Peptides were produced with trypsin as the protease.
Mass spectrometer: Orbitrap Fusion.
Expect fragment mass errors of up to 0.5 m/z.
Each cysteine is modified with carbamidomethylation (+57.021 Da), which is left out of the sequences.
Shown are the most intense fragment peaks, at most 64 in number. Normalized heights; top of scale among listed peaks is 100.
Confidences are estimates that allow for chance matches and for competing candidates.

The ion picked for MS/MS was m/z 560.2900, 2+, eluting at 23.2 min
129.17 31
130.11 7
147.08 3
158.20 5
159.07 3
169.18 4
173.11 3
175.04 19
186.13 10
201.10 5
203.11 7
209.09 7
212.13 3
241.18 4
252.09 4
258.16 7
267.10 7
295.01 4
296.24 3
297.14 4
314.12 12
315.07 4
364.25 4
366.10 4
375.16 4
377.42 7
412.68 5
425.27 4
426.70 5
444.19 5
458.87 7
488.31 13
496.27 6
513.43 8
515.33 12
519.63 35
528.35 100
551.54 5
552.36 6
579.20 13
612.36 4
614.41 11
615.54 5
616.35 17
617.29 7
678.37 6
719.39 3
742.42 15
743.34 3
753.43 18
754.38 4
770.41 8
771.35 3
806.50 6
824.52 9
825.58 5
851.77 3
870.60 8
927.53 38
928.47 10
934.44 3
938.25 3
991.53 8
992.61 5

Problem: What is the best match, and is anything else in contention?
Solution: KGQQVAWM[Oxidation]R (0.99)

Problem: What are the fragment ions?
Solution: {"169.18": "b2-NH3", "175.04": "y1", "186.13": "b2", "297.14": "b3-NH3", "314.12": "b3", "496.27": "y8 2+", "579.20": "y4", "612.36": "b6", "678.37": "y5", "770.41": "a7", "927.53": "b8-H2O", "928.47": "b8-H2O iso1", "934.44": "y7", "991.53": "y8", "992.61": "y8 iso1"}

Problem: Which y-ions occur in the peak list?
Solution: y1, y4, y5, y7 and y8.